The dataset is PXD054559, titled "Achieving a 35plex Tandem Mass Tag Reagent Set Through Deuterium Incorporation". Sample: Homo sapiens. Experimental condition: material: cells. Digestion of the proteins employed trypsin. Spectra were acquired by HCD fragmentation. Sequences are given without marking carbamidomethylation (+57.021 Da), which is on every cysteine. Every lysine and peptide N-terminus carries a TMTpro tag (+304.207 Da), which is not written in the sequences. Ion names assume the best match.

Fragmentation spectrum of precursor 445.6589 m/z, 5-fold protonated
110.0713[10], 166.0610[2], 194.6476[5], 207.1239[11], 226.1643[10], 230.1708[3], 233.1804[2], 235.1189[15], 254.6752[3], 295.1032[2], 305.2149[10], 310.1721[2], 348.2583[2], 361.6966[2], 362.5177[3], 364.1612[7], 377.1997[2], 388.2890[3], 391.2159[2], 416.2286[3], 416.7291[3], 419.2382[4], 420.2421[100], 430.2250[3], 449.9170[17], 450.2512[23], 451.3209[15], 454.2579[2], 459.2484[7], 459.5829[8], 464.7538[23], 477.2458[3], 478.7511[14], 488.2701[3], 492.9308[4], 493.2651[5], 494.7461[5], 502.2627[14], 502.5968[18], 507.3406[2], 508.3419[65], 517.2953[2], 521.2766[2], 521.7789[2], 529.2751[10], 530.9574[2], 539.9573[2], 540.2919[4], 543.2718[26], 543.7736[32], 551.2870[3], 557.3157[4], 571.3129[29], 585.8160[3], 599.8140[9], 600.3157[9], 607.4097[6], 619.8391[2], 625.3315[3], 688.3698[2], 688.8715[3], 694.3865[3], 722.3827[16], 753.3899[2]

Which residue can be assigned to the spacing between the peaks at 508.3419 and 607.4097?
The difference is 99.0678, which corresponds to valine (V), residue mass 99.0684.

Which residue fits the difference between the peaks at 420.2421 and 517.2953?
Delta = 97.0532; match: proline (P) (residue mass 97.0528).

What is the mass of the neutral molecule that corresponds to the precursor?
2223.258 Da, i.e. (m/z − 1.00728) × 5.

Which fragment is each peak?
mz,ion
110.0713,imm. H
207.1239,internal PH-CO
226.1643,y1²⁺
235.1189,internal PH
254.6752,y2²⁺
305.2149,whole tag
364.1612,internal PHE
420.2421,b1
451.3209,y1
454.2579,b5²⁺
459.2484,b9³⁺
459.5829,b9³⁺ M+1
477.2458,internal PHEL
488.2701,internal PPHR
502.2627,b10³⁺
502.5968,b10³⁺ M+1
508.3419,y2
517.2953,b2
539.9573,b11³⁺
540.2919,b11³⁺ M+1
571.3129,b7²⁺
607.4097,y3
619.8391,b8²⁺
625.3315,internal PHRPH
688.3698,b9²⁺
688.8715,b9²⁺ M+1
722.3827,internal PPHRPH

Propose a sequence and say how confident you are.
DPPHRPHPHELVGK
Est. probability: 99%

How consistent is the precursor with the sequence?
The expected m/z is 445.6577, making the error +2.7 ppm.

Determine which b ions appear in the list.
b1, b2, b5, b7, b8, b9, b10 and b11.

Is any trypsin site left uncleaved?
None present.

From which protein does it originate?
Transcription factor p65 (RELA, Q04206), residues 80 to 93.